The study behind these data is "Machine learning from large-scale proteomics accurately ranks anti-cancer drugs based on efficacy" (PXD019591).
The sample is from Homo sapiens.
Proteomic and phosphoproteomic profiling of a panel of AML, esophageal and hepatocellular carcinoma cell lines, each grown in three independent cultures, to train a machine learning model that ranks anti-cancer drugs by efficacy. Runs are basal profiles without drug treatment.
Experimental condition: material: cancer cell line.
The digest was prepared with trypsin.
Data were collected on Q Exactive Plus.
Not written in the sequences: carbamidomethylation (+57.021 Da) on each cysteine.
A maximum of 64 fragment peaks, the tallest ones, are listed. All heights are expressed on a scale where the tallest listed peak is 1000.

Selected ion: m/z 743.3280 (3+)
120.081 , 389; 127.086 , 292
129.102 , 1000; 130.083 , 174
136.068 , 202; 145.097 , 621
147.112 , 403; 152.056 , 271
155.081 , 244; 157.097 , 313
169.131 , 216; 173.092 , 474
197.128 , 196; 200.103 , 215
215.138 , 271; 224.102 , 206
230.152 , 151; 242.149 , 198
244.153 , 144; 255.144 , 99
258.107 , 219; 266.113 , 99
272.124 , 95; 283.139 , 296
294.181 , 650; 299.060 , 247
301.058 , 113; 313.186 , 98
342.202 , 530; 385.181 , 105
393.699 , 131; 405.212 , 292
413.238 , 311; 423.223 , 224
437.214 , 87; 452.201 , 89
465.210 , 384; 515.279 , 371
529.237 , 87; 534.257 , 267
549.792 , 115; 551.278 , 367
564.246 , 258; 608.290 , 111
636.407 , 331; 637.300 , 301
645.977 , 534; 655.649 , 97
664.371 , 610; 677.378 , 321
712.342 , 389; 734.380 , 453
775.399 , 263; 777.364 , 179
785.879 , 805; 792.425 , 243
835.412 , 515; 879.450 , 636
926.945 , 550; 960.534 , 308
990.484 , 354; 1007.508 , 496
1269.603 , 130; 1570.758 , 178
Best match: unassigned
Precursor neutral mass: 2226.962 Da